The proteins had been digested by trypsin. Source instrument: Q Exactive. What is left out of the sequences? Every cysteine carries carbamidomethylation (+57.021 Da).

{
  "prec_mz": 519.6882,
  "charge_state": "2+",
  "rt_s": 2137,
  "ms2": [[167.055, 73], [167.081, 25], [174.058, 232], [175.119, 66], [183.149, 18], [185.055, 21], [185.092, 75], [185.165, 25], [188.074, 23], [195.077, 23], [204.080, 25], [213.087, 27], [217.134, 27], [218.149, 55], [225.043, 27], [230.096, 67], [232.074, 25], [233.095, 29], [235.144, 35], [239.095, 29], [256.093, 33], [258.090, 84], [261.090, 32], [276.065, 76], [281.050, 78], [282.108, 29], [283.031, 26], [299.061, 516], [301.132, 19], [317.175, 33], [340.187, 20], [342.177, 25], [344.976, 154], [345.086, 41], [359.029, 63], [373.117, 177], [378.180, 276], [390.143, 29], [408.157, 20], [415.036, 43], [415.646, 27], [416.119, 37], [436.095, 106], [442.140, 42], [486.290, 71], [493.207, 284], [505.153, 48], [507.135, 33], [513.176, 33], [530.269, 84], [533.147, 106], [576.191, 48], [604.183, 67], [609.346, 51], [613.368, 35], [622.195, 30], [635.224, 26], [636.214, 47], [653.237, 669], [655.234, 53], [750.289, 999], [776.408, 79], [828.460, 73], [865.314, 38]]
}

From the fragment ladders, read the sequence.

Converting the precursor at m/z 519.6882 (2+) to neutral mass gives 1037.362 Da.

For the y series, read from the C-terminus and start from water plus a proton (19.018):
y2 218.149: +199.131 = a gap (could be A + K, in either order)
y3 378.180: +160.031 = C(+57.02)
y4 493.207: +115.027 = D
y5 653.237: +160.030 = C(+57.02)
y6 750.289: +97.052 = P
y7 865.314: +115.025 = D
Whole peptide (MH+) minus the last y ion: 173.06 = M with the terminal +42.01

What the steps support is [+42.0106]-MDPCDC<gap 199.131>; they leave the rest open.

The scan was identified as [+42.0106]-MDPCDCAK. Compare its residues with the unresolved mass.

199.131 = AK (calculated 199.132)
Calculated mass 1037.362 Da; observed 1037.362 Da.

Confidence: 0.99
Fragment annotation:
b1	174.06
int DP-28	185.09
int CA-28	204.08
int DP	213.09
y2	218.15
int PC-28	230.10
int CA	232.07
int PC	258.09
a2	261.09
int CD	276.07
int DPC	373.12
y3	378.18
int CDC	436.10
y4	493.21
int CDCA	507.14
int PCDC	533.15
int PCDCA	604.18
y5-18	635.22
y5-17	636.21
y5	653.24
y6	750.29
y7	865.31